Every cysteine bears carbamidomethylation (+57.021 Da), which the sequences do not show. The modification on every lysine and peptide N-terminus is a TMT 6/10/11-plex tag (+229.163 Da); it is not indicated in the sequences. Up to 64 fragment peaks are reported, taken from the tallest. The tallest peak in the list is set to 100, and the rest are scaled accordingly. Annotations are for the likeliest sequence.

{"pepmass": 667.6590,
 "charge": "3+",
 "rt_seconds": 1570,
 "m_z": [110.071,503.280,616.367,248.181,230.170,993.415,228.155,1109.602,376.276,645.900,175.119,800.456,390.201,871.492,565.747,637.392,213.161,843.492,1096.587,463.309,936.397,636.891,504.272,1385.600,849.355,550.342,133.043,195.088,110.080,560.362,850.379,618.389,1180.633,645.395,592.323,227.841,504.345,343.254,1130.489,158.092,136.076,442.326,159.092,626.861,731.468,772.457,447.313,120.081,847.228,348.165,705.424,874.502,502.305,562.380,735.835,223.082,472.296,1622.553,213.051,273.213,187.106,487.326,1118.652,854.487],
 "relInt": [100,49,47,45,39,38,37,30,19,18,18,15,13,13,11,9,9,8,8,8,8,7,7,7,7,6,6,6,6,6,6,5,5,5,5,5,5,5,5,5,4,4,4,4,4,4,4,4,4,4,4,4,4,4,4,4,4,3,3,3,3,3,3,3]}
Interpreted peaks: imm. H = 110.071; imm. C(cam) = 133.043; y_1-NH3 = 158.092; imm. W = 159.092; y_1 = 175.119; int(HG) = 195.088; intact tag = 230.170; b_1 = 390.201; b_2 = 503.280; y_10 2+ = 565.747; b_3 = 616.367; a_5 = 772.457; b_5 = 800.456; a_6 = 843.492; y_7 = 849.355; b_6 = 871.492; y_8 = 936.397; y_9 = 993.415; y_10 = 1130.489; y_13 = 1385.600
First choice: CLLPSAHGSCADWAAR, 99%
Formula: C82[13C]4H134N25[15N]O25S2 | Share of listed intensity explained: 54% | From protein: Papilin (PAPLN, O95428) | Protein positions: 754-769 | Precursor neutral mass: 1999.955 Da | Order not fixed by the main ion series: P4-S5, C10-A15

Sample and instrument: Species: Homo sapiens. The sample: material: vitreous humor. The proteins were cleaved with trypsin. MS instrument: Orbitrap Exploris 480 | fragmentation: HCD.